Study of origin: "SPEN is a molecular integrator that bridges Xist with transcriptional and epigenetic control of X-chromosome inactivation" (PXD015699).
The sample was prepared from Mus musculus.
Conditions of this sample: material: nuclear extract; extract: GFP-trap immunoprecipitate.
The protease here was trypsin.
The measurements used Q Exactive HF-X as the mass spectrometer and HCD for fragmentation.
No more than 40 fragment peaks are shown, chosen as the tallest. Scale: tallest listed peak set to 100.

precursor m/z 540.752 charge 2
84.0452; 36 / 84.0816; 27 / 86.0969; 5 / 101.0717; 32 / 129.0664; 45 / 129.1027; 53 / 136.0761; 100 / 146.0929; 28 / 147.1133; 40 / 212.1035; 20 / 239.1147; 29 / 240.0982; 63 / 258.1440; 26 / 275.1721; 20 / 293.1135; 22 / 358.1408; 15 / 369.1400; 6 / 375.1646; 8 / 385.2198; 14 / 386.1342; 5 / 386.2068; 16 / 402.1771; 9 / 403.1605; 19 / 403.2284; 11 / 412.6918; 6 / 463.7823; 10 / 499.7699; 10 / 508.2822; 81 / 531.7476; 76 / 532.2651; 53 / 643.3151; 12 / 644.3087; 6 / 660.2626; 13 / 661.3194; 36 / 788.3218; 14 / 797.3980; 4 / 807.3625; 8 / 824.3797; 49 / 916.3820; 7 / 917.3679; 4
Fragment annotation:
- y1 +K, 147.11
- y2 +Q, 275.17
- y3 +Q, 403.23
- y4 +E, 532.27
- y5 +E, 661.32
- y6 +Y, 824.38
- y6^2+, 412.69
- y1-18, 129.10
- y2-17, 258.14
- y3-18, 385.22
- y3-17, 386.21
- y5-18, 643.32
- y6-17, 807.36
- b2-18, 239.11
- b2-17, 240.10
- b3-18, 402.18
- b3-17, 403.16
- b5-18, 660.26
- b6-18, 788.32
- b7-18, 916.38
- b7-17, 917.37
- a1, 101.07
- p-18^2+, 531.75
- internal YE, 293.11
- imm(E-18), 84.05
- imm(K-17), 84.08
- imm(Y), 136.08
Proposed sequence: QQYEEQQK
Conf.: firm, 99%
Calculated mass: 1079.4884 Da | Matched intensity: 77% | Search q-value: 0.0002